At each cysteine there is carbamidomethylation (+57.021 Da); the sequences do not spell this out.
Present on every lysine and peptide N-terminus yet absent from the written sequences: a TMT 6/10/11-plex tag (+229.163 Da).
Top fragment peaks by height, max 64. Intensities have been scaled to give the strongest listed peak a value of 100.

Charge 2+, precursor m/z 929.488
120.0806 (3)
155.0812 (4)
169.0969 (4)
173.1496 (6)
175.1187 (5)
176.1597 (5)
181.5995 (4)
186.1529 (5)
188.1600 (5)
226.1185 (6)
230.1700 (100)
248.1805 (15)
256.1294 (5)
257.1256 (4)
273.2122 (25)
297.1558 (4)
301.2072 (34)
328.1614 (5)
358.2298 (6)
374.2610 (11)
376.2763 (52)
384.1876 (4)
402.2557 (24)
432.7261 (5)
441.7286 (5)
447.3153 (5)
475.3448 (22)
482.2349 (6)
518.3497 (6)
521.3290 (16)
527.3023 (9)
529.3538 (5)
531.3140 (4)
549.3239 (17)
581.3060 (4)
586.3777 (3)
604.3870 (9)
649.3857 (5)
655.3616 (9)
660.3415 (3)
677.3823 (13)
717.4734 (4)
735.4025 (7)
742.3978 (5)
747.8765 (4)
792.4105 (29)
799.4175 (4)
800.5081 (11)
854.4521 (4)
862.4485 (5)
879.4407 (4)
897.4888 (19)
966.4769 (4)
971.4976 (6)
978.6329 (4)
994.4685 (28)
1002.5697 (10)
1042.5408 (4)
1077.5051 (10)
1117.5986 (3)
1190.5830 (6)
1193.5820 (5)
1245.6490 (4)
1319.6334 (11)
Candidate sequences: {"ATFQDSDM[Oxidation]LEVK": "99%"}
PTMs: oxidation on M8; Elemental formula: C75[13C]8H134N16[15N]2O27S; Explained intensity: 72%; Bonds covered: 11 of 11; Observed mass: 1856.961 Da
Matched peaks: Imm-F = 120.0806, tag ion = 230.1700, a1 = 273.2122, b1 = 301.2072, a2 = 374.2610, y1 = 376.2763, b2 = 402.2557, y2 = 475.3448, a3 = 521.3290, b3-18 = 531.3140, b3 = 549.3239, y3-18 = 586.3777, y3 = 604.3870, a4 = 649.3857, b4 = 677.3823, y4 = 717.4734, b5 = 792.4105, y5-64 = 800.5081, b6 = 879.4407, prec-64^2+ = 897.4888, a7 = 966.4769, b7 = 994.4685, y7-64 = 1002.5697, b8-64 = 1077.5051, y8-64 = 1117.5986, b9-64 = 1190.5830, y9-64 = 1245.6490, b10-64 = 1319.6334

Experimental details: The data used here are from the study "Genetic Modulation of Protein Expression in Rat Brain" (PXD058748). The sample was prepared from Rattus norvegicus. Sample details: material: whole brain. Enzyme used for proteolysis: trypsin. How were the spectra acquired? On Orbitrap Fusion, using HCD.